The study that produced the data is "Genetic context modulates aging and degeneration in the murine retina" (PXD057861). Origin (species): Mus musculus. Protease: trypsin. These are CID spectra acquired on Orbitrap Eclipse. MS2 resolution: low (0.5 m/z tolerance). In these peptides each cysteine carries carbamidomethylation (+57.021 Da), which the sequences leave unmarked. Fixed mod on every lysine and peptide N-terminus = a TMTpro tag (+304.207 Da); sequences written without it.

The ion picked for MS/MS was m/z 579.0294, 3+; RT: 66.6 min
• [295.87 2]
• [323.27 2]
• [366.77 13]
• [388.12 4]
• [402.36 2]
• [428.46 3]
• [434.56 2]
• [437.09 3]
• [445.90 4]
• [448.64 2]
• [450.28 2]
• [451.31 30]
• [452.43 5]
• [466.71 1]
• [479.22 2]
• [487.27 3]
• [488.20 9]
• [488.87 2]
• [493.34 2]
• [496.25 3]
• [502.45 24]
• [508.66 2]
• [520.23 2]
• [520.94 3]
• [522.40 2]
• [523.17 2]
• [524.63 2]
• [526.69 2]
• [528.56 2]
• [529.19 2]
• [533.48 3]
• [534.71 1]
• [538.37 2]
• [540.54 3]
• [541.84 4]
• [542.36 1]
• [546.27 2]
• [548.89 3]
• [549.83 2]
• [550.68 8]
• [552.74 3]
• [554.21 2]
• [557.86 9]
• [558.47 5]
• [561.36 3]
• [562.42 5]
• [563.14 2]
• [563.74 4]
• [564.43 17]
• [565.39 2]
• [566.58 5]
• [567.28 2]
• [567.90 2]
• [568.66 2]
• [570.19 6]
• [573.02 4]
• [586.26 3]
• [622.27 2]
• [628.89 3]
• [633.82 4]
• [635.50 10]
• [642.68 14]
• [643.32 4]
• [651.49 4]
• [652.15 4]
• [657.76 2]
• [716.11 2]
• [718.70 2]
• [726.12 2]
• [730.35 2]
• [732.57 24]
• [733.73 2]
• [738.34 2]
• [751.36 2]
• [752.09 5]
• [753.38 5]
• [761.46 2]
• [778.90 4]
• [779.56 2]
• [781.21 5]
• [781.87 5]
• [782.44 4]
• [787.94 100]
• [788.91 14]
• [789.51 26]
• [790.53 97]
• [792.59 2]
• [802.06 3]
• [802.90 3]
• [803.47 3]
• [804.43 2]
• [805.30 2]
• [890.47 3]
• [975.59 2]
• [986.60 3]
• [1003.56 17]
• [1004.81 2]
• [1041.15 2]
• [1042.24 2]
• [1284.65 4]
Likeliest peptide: ERGGVSLPALK, near certain, 99%
Mods: only the fixed ones
Calculated monoisotopic mass: 1734.0649 Da
Mass error: +0.8 ppm
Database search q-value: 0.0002
Measured neutral mass: 1734.066 Da
Peak labels:
451.31 y1
564.43 y2
635.50 y3
732.57 y4
366.77 y4^2
651.49 y10^2
803.47 b5
402.36 b5^2
890.47 b6
445.90 b6^2
1003.56 b7
502.45 b7^2
986.60 b7-NH3
562.42 a2
642.68 y10-H2O^2 or b10^2
452.43 y1 iso1
565.39 y2 iso1
733.73 y4 iso1
804.43 b5 iso1